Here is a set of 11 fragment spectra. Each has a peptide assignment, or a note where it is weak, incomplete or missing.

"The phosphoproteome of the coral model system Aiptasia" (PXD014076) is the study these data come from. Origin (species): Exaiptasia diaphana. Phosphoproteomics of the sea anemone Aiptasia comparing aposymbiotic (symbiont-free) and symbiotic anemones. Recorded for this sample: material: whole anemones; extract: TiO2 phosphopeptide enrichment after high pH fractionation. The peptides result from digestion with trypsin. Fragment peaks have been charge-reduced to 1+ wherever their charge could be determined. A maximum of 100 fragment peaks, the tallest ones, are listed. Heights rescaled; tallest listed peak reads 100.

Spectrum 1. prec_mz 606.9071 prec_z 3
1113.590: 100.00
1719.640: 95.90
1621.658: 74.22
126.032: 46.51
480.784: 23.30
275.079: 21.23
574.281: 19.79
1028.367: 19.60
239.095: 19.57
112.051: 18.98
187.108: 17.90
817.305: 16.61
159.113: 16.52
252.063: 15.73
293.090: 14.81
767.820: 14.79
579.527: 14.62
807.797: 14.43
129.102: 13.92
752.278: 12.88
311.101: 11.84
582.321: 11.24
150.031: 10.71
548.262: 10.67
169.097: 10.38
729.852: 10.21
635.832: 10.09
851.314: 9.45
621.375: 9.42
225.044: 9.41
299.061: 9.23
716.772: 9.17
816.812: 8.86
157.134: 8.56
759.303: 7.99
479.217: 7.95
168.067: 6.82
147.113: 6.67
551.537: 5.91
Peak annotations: 147.113 is y1 +K, 716.772 is y12^2+, 752.278 is y13^2+ +A, 816.812 is y14^2+ +E, 1719.640 is y15 +S, 187.108 is b2 +VS, 129.102 is y1-18, 759.303 is y7-98, 1028.367 is y9-17, 767.820 is y14-98^2+, 807.797 is y14-18^2+, 1621.658 is y15-98, 851.314 is y15-18^2+, 169.097 is b2-18, 159.113 is a2, 817.305 is y14^2+ M+1
Call: VSEASYHTSDSDS(ph)PEK
Reliability: weak
Other contenders: VSEASYHTSDS(ph)DSPEK [very weak]; VSEASYHTS(ph)DSDSPEK [very weak]
The fragments leave the site open.

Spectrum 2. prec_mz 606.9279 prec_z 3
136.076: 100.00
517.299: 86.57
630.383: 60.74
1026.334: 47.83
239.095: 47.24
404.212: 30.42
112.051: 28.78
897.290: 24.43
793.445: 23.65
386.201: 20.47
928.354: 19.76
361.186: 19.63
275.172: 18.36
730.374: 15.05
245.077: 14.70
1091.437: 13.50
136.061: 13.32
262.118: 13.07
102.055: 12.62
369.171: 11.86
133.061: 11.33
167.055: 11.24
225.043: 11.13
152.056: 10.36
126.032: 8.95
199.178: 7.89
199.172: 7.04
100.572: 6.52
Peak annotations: 275.172 is y2 +QK, 404.212 is y3 +E, 517.299 is y4 +I, 630.383 is y5 +L, 793.445 is y6 +Y, 897.290 is b8, 1026.334 is b9 +E, 386.201 is y3-18, 928.354 is b9-98, 245.077 is int ED, 102.055 is imm E, 136.076 is imm Y
Call: T(ph)PSTGEEDEYLIEQK
Reliability: moderate
Other contenders: TPS(ph)TGEEDEYLIEQK [very weak]; TPST(ph)GEEDEYLIEQK [very weak]
The fragments leave the site open.

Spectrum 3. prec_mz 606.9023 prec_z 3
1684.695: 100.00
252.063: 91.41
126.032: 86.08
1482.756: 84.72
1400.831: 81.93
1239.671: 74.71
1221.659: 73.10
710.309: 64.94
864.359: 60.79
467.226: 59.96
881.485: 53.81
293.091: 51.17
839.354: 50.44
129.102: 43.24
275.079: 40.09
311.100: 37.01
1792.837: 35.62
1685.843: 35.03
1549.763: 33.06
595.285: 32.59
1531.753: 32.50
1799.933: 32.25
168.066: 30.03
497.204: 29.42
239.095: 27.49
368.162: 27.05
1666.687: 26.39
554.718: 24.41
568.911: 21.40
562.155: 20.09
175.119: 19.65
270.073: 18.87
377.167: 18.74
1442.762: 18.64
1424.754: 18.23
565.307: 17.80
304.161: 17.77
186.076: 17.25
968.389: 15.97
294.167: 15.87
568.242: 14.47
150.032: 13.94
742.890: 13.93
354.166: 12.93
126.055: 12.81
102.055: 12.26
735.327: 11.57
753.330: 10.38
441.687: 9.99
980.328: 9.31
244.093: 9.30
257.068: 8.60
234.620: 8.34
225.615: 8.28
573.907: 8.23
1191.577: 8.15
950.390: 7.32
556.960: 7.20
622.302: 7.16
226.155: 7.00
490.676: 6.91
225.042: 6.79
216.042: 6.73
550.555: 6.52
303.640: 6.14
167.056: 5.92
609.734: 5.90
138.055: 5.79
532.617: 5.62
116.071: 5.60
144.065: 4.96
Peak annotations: 175.119 is y1 +R, 304.161 is y2 +E, 467.226 is y3 +Y, 595.285 is y4 +Q, 710.309 is y5 +D, 839.354 is y6 +E, 968.389 is y7 +E, 294.167 is b2 +RH, 490.676 is b8^2+, 950.390 is y7-18, 225.615 is b4-98^2+, 753.330 is b7-98, 377.167 is b7-98^2+, 441.687 is b8-98^2+, 102.055 is imm E
Call: RHSS(ph)SSEEEDQYER
Reliability: very weak
Other contenders: RHS(ph)SSSEEEDQYER [very weak]; RHSSS(ph)SEEEDQYER [very weak]; RHSSSS(ph)EEEDQYER [very weak]
The fragments leave the site open.

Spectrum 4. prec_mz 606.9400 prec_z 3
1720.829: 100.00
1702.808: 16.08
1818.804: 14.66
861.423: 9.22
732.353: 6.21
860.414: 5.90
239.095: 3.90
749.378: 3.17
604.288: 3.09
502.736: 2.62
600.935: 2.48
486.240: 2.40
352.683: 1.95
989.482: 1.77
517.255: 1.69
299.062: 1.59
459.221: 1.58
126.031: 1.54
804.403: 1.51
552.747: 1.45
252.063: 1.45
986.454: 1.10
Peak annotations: 517.255 is y5, 604.288 is y6 +S, 804.403 is y8 +SI, 861.423 is y9 +G, 989.482 is y10 +Q, 486.240 is y10-18^2+, 732.353 is b7-98, 860.414 is b8-98, 459.221 is b9-98^2+, 502.736 is b10-98^2+, 600.935 is p-18^3+, 1818.804 is p
Call: GS(ph)RQPSHQGSISGMGPR
Reliability: weak
Other contenders: GSRQPS(ph)HQGSISGMGPR [weak]
The fragments leave the site open.

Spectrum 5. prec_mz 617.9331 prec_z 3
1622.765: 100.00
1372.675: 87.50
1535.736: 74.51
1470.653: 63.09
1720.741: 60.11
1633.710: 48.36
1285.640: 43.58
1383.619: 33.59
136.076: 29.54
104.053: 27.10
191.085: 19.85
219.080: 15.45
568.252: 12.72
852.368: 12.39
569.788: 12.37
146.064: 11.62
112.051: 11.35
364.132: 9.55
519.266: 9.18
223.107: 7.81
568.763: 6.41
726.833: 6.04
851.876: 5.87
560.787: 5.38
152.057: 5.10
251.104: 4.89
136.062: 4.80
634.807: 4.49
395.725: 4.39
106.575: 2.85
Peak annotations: 568.252 is y9^2+, 1383.619 is y11 +FT, 1470.653 is y12 +S, 1633.710 is y13 +Y, 1720.741 is y14 +S, 219.080 is b2 +MS, 519.266 is y9-98^2+, 569.788 is y10-98^2+, 1285.640 is y11-98, 1372.675 is y12-98, 1535.736 is y13-98, 1622.765 is y14-98, 851.876 is y14-18^2+, 852.368 is y14-17^2+, 364.132 is b3-18, 191.085 is a2, 223.107 is int SY-28, 251.104 is int SY, 104.053 is imm M, 136.076 is imm Y, 568.763 is y9^2+ M+1
Call: MSYSFTPRPNSQNS(ph)R
Reliability: weak
Other contenders: MSYSFTPRPNS(ph)QNSR [weak]
The fragments leave the site open.

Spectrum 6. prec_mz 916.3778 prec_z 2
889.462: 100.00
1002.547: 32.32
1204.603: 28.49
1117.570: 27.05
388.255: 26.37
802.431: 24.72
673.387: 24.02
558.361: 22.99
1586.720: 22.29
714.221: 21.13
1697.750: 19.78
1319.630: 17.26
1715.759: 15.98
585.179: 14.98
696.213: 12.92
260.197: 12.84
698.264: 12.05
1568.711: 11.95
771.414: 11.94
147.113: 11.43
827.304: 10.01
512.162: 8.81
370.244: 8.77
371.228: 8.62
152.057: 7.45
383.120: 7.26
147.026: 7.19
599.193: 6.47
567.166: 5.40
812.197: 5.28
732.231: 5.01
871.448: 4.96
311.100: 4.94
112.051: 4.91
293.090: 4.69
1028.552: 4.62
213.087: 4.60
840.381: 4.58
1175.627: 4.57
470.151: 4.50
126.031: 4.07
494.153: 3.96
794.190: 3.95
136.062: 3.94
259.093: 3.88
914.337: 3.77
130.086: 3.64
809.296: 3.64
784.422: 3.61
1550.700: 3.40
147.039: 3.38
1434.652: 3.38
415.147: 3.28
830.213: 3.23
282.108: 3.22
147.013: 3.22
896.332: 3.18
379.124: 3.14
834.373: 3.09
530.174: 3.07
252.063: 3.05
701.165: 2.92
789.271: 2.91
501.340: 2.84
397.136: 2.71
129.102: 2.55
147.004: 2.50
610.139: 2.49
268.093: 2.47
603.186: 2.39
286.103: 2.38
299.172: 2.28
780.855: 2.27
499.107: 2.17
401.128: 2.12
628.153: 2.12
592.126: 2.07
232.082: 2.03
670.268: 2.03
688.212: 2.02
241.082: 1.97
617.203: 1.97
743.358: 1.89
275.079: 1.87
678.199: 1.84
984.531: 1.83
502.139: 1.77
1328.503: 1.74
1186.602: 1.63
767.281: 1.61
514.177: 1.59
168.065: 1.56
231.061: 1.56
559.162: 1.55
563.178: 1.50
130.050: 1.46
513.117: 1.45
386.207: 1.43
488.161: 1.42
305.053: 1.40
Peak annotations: 147.113 is y1 +K, 260.197 is y2 +L, 388.255 is y3 +Q, 501.340 is y4 +I, 558.361 is y5 +G, 673.387 is y6 +D, 802.431 is y7 +E, 889.462 is y8 +S, 1002.547 is y9 +L, 1117.570 is y10 +D, 1204.603 is y11 +S, 1319.630 is y12 +D, 1434.652 is y13 +D, 130.050 is b1 +(ac)-S, 628.153 is b5, 830.213 is b7 +SD, 129.102 is y1-18, 130.086 is y1-17, 370.244 is y3-18, 371.228 is y3-17, 784.422 is y7-18, 871.448 is y8-18, 984.531 is y9-18, 1186.602 is y11-18, 213.087 is b2-98, 415.147 is b4-98, 530.174 is b5-98, 610.139 is b5-18, 617.203 is b6-98, 732.231 is b7-98, 812.197 is b7-18, 231.061 is int DD, 299.172 is int GIQ, 499.107 is int T(ph)SDD
Call: (ac)-ST(ph)SDDSDLSEDGIQLK
Reliability: moderate
Other contenders: (ac)-STS(ph)DDSDLSEDGIQLK [very weak]; (ac)-S(ph)TSDDSDLSEDGIQLK [very weak]
The fragments leave the site open.

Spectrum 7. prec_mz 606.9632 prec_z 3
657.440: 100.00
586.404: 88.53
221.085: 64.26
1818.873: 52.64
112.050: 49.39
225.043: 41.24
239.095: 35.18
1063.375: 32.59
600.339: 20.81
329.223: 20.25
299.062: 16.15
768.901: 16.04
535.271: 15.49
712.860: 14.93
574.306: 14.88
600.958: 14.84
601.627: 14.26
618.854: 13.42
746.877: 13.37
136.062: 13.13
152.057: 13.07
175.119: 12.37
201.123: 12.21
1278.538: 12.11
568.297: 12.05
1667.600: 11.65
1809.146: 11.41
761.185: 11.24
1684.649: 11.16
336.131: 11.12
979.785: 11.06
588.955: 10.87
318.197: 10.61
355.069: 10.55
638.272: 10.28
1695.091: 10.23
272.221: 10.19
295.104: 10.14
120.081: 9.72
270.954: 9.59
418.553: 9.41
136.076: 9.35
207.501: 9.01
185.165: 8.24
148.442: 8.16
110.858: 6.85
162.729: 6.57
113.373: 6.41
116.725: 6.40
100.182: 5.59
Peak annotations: 175.119 is y1 +R, 586.404 is y5, 657.440 is y6 +A, 329.223 is y6^2+, 600.339 is y12^2+, 1063.375 is b10, 336.131 is b3-18, 574.306 is p-98^3+, 600.958 is p-18^3+, 1818.873 is p
Call: ESHVS(ph)PSSGDVAGILKR
Reliability: moderate
Other contenders: ES(ph)HVSPSSGDVAGILKR [very weak]
The fragments leave the site open.

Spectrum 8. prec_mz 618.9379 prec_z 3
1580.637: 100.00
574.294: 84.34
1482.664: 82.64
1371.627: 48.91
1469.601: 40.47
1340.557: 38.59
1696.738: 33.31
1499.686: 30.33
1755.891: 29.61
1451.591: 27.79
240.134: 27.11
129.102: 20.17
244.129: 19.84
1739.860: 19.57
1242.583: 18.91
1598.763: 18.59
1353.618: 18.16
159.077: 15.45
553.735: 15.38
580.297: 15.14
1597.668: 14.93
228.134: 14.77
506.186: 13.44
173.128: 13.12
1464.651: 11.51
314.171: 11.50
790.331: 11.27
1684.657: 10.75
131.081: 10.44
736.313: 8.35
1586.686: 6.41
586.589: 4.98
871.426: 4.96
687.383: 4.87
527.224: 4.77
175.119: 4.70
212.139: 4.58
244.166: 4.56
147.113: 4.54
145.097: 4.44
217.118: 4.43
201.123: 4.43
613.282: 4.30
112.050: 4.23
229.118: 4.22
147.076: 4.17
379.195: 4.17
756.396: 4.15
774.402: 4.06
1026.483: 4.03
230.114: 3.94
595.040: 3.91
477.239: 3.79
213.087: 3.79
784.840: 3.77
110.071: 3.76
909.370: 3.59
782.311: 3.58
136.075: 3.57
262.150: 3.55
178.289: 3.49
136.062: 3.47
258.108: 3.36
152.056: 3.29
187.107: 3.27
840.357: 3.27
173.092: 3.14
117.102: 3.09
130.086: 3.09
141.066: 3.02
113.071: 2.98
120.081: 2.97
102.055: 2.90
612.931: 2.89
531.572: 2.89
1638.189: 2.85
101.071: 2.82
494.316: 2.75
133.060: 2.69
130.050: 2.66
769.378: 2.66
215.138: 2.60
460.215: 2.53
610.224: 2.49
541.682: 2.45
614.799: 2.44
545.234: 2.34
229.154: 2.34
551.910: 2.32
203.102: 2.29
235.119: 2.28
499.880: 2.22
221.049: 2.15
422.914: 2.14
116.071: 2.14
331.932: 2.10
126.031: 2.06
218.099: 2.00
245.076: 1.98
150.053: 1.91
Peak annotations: 175.119 is y1 +R, 262.150 is y2 +S, 477.239 is y4 +NT, 574.294 is y5 +P, 687.383 is y6 +L, 553.735 is y9^2+ +HDS(ph), 1340.557 is y11 +SF, 1469.601 is y12 +E, 1597.668 is y13 +Q, 1696.738 is y14 +V, 159.077 is b2 +GT, 460.215 is y4-17, 756.396 is y7-98, 871.426 is y8-98, 1242.583 is y11-98, 1371.627 is y12-98, 1451.591 is y12-18, 1499.686 is y13-98, 1580.637 is y13-17, 790.331 is y13-18^2+, 1598.763 is y14-98, 840.357 is y14-17^2+, 141.066 is b2-18, 240.134 is b3-18, 131.081 is a2, 612.931 is p-18^3+, 173.128 is int TV-28, 201.123 is int TV, 228.134 is int VQ, 230.114 is int QE-28, 258.108 is int QE, 101.071 is imm Q, 102.055 is imm E, 110.071 is imm H, 120.081 is imm F
Call: GTVQESFHDS(ph)LPNTSR
Reliability: strong
Other contenders: GTVQES(ph)FHDSLPNTSR [very weak]
The fragments leave the site open.

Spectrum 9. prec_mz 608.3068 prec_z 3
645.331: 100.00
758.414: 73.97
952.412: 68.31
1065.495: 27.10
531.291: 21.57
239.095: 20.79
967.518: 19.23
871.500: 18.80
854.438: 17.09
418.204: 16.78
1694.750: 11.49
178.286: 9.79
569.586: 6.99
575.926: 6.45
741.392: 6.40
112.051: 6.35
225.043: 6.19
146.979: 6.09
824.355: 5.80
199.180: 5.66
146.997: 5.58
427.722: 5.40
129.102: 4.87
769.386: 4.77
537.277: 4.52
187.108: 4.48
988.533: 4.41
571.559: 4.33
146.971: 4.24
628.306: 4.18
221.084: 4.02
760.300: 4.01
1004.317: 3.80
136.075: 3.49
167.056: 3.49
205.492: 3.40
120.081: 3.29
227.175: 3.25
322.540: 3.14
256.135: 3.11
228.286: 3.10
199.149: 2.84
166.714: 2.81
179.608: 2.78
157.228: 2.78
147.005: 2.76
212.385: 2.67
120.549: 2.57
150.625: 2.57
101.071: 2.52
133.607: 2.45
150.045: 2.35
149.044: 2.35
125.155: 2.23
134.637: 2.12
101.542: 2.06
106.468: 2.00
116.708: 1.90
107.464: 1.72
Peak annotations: 418.204 is y3 +ENR, 531.291 is y4 +L, 645.331 is y5 +N, 758.414 is y6 +I, 871.500 is y7 +I, 824.355 is b7, 952.412 is b8 +Q, 1065.495 is b9 +I, 628.306 is y5-17, 741.392 is y6-17, 854.438 is b8-98, 427.722 is b8-98^2+, 967.518 is b9-98, 199.180 is int II-28, 227.175 is int II, 101.071 is imm Q
Call: KLSQAS(ph)EQIINLENR
Reliability: moderate
Other contenders: KLS(ph)QASEQIINLENR [very weak]
The fragments leave the site open.

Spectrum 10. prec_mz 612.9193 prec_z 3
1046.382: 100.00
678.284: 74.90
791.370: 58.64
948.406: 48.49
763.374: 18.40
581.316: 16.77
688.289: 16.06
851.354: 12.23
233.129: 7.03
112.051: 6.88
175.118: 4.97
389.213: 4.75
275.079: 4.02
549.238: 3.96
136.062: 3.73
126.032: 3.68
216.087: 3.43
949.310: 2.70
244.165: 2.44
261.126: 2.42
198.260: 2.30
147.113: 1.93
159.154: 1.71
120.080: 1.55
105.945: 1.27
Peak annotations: 175.118 is y1 +R, 389.213 is y3 +VD, 949.310 is y7, 1046.382 is y8 +P, 549.238 is b5, 678.284 is b6 +E, 791.370 is b7 +I, 688.289 is y6-98, 851.354 is y7-98, 948.406 is y8-98, 763.374 is a7, 233.129 is int PY-28, 261.126 is int PY
Call: GRYGDEIPYDS(ph)DVDR
Reliability: very strong

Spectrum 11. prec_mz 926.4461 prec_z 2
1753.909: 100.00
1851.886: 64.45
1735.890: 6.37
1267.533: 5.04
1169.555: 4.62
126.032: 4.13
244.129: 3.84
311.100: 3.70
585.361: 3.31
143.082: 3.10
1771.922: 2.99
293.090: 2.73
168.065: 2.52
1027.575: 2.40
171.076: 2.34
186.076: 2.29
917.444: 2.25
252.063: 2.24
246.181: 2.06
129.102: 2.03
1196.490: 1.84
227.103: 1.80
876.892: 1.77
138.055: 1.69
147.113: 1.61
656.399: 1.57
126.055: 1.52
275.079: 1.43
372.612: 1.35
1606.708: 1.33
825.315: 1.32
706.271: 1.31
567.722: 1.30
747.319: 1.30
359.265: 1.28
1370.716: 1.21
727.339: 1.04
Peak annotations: 147.113 is y1 +K, 246.181 is y2 +V, 359.265 is y3 +I, 585.361 is y5 +PE, 656.399 is y6 +A, 1027.575 is y10, 1370.716 is y13 +VED, 825.315 is b7, 1196.490 is b11, 1267.533 is b12 +A, 747.319 is b14^2+ +PE, 1606.708 is b15 +I, 129.102 is y1-18, 727.339 is b7-98, 1169.555 is b12-98, 917.444 is p-18^2+, 1851.886 is p
Call: RSAS(ph)VEDVSGQAPEIVK
Reliability: weak
Other contenders: RS(ph)ASVEDVSGQAPEIVK [very weak]
The fragments leave the site open.